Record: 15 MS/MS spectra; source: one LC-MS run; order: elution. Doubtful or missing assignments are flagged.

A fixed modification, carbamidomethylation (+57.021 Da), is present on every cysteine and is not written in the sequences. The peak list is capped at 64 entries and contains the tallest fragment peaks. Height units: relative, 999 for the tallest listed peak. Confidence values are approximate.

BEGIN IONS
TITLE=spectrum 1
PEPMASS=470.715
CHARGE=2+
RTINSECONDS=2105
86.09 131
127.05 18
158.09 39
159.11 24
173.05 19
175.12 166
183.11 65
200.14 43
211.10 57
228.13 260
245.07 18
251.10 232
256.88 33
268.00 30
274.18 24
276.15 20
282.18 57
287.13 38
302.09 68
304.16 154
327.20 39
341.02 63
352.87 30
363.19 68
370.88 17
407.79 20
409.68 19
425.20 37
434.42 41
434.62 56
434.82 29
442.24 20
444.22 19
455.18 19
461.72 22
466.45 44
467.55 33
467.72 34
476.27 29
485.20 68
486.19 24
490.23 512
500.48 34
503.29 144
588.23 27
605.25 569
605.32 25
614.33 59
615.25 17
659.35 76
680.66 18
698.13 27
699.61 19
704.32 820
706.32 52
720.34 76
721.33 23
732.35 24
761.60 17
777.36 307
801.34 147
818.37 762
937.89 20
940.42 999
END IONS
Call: YGDEISEK (confidence 0.90)
Mods: none; Backbone bonds with an ion: 6 of 7
Fragment ions:
| m/z | ion |
|---|---|
| 940.42 | prec |
| 777.36 | y7 |
| 720.34 | y6 |
| 363.19 | y3 |
| 476.27 | y4 |
| 605.32 | y5 |
| 461.72 | prec-H2O++ |
| 276.15 | y2 |

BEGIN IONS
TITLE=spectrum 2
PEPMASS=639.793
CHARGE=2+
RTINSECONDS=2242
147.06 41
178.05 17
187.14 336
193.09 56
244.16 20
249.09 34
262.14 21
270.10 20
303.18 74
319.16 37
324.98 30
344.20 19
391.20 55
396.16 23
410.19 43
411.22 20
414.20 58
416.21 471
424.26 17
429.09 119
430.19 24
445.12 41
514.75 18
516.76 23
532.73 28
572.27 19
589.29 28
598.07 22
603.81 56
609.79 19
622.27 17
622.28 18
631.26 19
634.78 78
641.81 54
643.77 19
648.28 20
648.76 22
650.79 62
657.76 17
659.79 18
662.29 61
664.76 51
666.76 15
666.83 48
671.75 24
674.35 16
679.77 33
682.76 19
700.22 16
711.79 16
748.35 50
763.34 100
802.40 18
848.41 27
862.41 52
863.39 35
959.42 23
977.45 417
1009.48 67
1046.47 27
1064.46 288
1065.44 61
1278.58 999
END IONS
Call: TLSNDEDISER (confidence 0.90)
Mods: none; Backbone bonds with an ion: 5 of 10
Fragment ions:
| m/z | ion |
|---|---|
| 416.21 | b4 |
| 187.14 | a2 |
| 1064.46 | y9 |
| 391.20 | y3 |
| 748.35 | y6 |
| 863.39 | y7 |
| 589.29 | y10++ |
| 532.73 | y9++ |
| 1046.47 | y9-H2O |
| 959.42 | y8-H2O |

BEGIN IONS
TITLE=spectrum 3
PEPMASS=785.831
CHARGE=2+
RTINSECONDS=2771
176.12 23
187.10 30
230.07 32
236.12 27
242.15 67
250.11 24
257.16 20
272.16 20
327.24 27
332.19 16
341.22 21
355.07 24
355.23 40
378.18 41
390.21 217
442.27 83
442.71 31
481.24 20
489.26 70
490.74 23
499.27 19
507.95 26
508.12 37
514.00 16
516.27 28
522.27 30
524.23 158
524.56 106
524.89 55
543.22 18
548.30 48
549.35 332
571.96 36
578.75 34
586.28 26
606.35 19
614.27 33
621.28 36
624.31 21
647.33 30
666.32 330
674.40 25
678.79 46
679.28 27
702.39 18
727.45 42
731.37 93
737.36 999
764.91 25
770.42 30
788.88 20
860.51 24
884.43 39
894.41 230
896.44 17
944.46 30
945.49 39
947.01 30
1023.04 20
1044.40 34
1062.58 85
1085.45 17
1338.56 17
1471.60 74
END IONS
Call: VDEAASYFHCTDR (confidence 0.90)
Mods: only the fixed ones; Backbone bonds with an ion: 5 of 12
Fragment ions:
| m/z | ion |
|---|---|
| 1471.60 | y12 |
| 678.79 | y11++ |
| 578.75 | y9++ |
| 614.27 | y10++ |
| 543.22 | y8++ |
| 1338.56 | y11-H2O |
| 1085.45 | y8 |

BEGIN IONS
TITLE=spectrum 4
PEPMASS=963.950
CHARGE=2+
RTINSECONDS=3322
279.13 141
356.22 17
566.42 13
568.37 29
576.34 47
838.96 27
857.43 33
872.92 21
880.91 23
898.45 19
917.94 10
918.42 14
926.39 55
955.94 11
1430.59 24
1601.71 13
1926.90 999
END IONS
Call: NVLGLEDANSTEFSTDSK (confidence 0.60)
Fragment ions:
| m/z | ion |
|---|---|
| 1926.90 | prec |
| 1430.59 | y13 |

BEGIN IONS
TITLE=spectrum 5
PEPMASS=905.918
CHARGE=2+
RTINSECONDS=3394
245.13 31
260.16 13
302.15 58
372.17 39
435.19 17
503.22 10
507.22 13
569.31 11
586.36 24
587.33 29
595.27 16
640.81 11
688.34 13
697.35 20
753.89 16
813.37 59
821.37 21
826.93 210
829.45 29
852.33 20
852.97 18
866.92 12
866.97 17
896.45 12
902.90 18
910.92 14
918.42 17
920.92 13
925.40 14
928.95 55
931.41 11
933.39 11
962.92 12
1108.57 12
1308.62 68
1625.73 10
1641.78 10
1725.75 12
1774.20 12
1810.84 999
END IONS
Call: LEEMPGEEGYPAYLGR (confidence 0.60)
Fragment ions:
| m/z | ion |
|---|---|
| 1810.84 | prec |
| 1308.62 | y12 |
| 372.17 | b3 |
| 896.45 | y8 |
| 503.22 | b4 |

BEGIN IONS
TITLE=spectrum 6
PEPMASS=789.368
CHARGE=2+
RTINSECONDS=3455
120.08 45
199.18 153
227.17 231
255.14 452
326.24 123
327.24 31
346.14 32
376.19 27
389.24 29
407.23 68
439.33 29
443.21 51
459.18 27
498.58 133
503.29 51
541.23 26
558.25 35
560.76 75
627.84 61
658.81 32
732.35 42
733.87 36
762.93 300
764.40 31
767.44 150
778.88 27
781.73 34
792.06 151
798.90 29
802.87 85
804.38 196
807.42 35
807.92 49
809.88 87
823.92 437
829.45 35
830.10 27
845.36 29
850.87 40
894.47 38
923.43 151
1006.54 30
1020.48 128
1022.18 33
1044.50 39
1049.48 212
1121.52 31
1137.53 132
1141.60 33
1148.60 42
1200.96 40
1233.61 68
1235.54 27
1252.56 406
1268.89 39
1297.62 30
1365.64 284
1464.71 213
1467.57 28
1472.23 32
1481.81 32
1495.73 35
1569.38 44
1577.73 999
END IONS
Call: DGTANVYAYDFSVR (confidence 0.60)
Fragment ions:
| m/z | ion |
|---|---|
| 1577.73 | prec |
| 1020.48 | y8 |
| 1233.61 | y10 |
| 558.25 | b6 |
| 459.18 | b5 |
| 541.23 | b6-NH3 |

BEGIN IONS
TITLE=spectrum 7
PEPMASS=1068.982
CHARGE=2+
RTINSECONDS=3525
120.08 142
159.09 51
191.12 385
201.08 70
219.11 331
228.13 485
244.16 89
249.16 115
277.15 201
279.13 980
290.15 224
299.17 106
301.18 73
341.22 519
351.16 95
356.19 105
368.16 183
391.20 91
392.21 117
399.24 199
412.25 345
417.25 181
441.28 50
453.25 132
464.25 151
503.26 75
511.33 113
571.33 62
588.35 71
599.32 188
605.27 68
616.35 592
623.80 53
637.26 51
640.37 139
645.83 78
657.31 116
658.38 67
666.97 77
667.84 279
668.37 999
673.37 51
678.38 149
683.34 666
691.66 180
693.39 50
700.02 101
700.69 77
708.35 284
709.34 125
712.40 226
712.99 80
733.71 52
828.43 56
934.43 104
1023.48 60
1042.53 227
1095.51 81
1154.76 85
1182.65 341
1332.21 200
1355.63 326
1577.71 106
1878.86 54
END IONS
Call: VTMDIPSDYDGISNMPPER (confidence 0.60)
Fragment ions:
| m/z | ion |
|---|---|
| 1577.71 | y14 |

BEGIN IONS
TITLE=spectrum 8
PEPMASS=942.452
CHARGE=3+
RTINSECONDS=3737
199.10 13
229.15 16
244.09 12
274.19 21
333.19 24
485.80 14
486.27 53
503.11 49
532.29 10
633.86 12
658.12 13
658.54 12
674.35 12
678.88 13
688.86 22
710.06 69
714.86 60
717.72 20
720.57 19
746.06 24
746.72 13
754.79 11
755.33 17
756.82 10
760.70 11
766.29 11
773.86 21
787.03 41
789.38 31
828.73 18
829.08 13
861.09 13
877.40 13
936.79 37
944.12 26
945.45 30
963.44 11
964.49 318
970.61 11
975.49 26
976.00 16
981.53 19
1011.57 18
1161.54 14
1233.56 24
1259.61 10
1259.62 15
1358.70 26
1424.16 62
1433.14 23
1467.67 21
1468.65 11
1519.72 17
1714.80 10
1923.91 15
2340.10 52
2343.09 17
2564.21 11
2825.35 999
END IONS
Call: NFDVESGKPSVVVSFGNCIDSTPDVR (confidence 0.90)
Mods: only the fixed ones; Backbone bonds with an ion: 10 of 25
Fragment ions:
| m/z | ion |
|---|---|
| 2825.35 | prec |
| 714.86 | b14-NH3++ |
| 486.27 | y4 |
| 2340.10 | b22 |
| 936.79 | prec-NH3+++ |
| 789.38 | y7 |
| 1358.70 | b13 |
| 1233.56 | y11 |
| 1467.67 | y13 |
| 274.19 | y2 |
| 1923.91 | b18 |
| 1259.62 | b12 |
| 1161.54 | b22-H2O++ |
| 877.40 | b8 |
| 674.35 | y6 |
| 2564.21 | y24 |

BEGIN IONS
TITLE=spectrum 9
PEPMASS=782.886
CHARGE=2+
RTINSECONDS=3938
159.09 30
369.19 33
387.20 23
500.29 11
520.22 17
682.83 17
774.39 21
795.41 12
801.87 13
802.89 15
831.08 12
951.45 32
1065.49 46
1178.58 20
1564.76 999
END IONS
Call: LSWLNGNFIDEEK (confidence 0.90)
Mods: none; Backbone bonds with an ion: 5 of 12
Fragment ions:
| m/z | ion |
|---|---|
| 1564.76 | prec |
| 1065.49 | y9 |
| 369.19 | b3-H2O |
| 951.45 | y8 |
| 387.20 | b3 |
| 774.39 | prec-NH3++ |
| 1178.58 | y10 |
| 682.83 | y11++ |
| 520.22 | y4 |
| 500.29 | b4 |

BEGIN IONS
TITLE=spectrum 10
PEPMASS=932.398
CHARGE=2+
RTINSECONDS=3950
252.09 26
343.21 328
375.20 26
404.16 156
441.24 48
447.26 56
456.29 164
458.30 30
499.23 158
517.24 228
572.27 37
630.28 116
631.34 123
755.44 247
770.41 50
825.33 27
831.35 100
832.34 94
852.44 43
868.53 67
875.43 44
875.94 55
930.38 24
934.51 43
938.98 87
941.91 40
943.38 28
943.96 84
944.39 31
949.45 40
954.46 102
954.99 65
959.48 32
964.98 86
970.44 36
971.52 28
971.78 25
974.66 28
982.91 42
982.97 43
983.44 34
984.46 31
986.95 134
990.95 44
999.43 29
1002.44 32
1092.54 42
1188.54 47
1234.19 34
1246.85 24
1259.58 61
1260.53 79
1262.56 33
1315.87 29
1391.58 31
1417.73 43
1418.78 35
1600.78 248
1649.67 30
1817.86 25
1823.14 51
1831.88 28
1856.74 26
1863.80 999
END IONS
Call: TIEEMSDEEMMSYLR (confidence 0.60)
Fragment ions:
| m/z | ion |
|---|---|
| 1260.53 | y10 |
| 1391.58 | y11 |
| 1649.67 | y13 |
| 825.33 | y13++ |

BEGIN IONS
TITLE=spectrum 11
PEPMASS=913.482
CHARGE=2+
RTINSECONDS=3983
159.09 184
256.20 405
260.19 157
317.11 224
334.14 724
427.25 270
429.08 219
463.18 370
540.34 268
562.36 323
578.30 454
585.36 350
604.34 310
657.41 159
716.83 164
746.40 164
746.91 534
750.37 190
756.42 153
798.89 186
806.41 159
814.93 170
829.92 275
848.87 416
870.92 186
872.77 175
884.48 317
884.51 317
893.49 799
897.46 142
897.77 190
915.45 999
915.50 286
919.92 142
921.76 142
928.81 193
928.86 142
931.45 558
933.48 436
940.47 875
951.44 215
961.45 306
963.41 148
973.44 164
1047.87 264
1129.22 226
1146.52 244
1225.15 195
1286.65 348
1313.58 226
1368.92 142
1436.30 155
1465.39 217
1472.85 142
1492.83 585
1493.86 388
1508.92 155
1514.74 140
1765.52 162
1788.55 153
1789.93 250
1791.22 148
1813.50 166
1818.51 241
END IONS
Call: VVLDITDKPPATIEWE (confidence 0.90)
Mods: none; Backbone bonds with an ion: 7 of 15
Fragment ions:
| m/z | ion |
|---|---|
| 334.14 | y2 |
| 1492.83 | b14 |
| 746.91 | b14++ |
| 463.18 | y3 |
| 884.51 | b8 |
| 427.25 | b4 |
| 540.34 | b5 |
| 756.42 | b7 |
| 1514.74 | y13 |

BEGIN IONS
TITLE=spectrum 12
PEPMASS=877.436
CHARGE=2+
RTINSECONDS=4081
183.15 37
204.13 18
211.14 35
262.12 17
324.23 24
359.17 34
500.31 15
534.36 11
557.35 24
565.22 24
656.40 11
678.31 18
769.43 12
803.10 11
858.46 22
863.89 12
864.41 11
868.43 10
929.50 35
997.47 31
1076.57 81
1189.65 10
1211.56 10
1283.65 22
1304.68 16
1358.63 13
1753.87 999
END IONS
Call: ATNYDIFADSPIEIGK (confidence 0.90)
Mods: none; Backbone bonds with an ion: 7 of 15
Fragment ions:
| m/z | ion |
|---|---|
| 1753.87 | prec |
| 1076.57 | y10 |
| 929.50 | y9 |
| 565.22 | b5 |
| 858.46 | y8 |
| 204.13 | y2 |
| 678.31 | b6 |
| 1304.68 | y12 |
| 656.40 | y6 |
| 868.43 | prec-H2O++ |
| 1189.65 | y11 |

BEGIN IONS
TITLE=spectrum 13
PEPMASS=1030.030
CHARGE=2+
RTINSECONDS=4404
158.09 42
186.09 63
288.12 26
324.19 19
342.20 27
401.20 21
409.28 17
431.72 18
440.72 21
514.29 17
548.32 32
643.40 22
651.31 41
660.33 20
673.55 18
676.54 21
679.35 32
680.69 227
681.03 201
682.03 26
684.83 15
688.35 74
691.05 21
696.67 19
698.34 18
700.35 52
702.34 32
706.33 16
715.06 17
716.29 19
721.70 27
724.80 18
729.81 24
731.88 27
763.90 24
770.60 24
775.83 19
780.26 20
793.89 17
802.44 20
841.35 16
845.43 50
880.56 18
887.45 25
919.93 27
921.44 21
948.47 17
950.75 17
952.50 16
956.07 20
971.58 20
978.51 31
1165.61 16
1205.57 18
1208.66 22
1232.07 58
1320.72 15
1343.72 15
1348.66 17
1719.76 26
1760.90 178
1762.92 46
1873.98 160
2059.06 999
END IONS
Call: NALADILAEDIKNTEEATK (confidence 0.60)
Fragment ions:
| m/z | ion |
|---|---|
| 2059.06 | prec |
| 1760.90 | y16 |
| 1873.98 | y17 |
| 186.09 | b2 |
| 845.43 | y15++ |
| 660.33 | y6-H2O |
| 1348.66 | y12 |
| 948.47 | b18-NH3++ |

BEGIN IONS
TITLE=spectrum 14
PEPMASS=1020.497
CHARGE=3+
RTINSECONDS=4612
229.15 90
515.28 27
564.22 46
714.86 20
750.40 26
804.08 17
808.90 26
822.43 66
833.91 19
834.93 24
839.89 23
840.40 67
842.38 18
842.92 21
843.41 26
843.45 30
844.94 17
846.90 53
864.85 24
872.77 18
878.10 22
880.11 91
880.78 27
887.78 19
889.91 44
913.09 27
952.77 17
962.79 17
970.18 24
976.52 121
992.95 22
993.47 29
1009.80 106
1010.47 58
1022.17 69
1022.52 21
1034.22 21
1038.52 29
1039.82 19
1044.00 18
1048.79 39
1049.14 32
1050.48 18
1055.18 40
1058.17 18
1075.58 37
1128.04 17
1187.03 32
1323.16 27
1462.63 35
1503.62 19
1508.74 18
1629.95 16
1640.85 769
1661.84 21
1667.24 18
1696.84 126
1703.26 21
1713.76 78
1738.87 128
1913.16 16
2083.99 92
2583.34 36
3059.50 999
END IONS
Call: ASLLHEGNDFTFITYGSMVPTVMNTVSK (confidence 0.60)
Fragment ions:
| m/z | ion |
|---|---|
| 3059.50 | prec |
| 976.52 | y9 |
| 2083.99 | b19 |
| 822.43 | b8 |
| 846.90 | b15-NH3++ |
| 1075.58 | y10 |
| 992.95 | b18++ |
| 714.86 | b13-NH3++ |

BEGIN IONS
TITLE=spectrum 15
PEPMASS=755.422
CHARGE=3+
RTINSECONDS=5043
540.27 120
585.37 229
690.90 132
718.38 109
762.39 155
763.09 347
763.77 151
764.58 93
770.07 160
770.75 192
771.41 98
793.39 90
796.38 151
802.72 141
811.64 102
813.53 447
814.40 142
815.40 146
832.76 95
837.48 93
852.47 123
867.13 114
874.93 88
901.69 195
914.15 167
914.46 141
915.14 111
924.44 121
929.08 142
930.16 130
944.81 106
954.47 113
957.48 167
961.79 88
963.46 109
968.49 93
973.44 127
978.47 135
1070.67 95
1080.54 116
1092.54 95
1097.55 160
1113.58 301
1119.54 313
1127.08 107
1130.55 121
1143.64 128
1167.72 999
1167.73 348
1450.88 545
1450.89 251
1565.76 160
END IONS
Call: DGDINVSIPSVPGSIPLVILMK (confidence 0.60)
Fragment ions:
| m/z | ion |
|---|---|
| 1167.72 | y11 |
| 1450.88 | y14 |
| 813.53 | y7 |
| 1097.55 | b11 |
| 796.38 | b8-H2O |
| 815.40 | b8 isotope |
| 814.40 | b8 |
| 1070.67 | y10 |

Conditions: The biological source of the sample is Cuniculiplasma divulgatum. Sample conditions: strain: S5 (JCM 30642T); material: cells; medium: modified DSMZ medium 88. Enzymatic digestion was performed using trypsin.